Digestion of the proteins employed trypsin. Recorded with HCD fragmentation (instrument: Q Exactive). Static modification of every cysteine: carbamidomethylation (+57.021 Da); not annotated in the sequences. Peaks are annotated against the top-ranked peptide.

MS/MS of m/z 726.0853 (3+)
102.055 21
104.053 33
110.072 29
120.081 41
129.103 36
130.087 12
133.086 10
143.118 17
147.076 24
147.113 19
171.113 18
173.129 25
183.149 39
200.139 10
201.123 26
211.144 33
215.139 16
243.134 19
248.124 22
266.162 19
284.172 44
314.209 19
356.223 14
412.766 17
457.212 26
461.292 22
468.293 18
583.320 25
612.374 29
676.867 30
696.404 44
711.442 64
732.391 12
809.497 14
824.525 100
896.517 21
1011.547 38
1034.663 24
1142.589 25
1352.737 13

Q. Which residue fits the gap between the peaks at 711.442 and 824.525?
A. The gap comes to 113.083. The residue that fits is leucine or isoleucine (L/I), residue mass 113.084.

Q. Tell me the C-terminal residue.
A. Lysine (K)

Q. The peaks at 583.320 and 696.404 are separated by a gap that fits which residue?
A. Spacing 113.084 -> leucine or isoleucine (L/I), residue mass 113.084.

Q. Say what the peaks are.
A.
102.055	Imm-E
104.053	Imm-M
110.072	Imm-H
129.103	y(1)-H2O
130.087	y(1)-NH3
143.118	int AV-CO
147.113	y(1)
171.113	int AV
173.129	int SL-CO
183.149	int LP-CO
200.139	b(2)
201.123	int SL
211.144	int LP
215.139	int LE-CO
243.134	int LE
266.162	y(2)-H2O
284.172	y(2)
314.209	int SLI
356.223	b(7)^2+
412.766	b(8)^2+
457.212	int PLMD
461.292	b(9)^2+
468.293	y(4)
583.320	y(5)
612.374	b(6)
676.867	y(12)^2+
696.404	y(6)
711.442	b(7)
809.497	y(7)
824.525	b(8)
896.517	y(8)
1011.547	y(9)
1034.663	b(10)
1142.589	y(10)
1352.737	y(12)

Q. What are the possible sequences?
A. KALEAVVLPLMDSLIDAIHK, 0.99

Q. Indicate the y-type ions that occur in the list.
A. y1, y2, y4, y5, y6, y7, y8, y9, y10 and y12.

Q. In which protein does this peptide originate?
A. Adenylosuccinate lyase (AXG93_2752s1670, A0A176VV32), residues 232 to 251.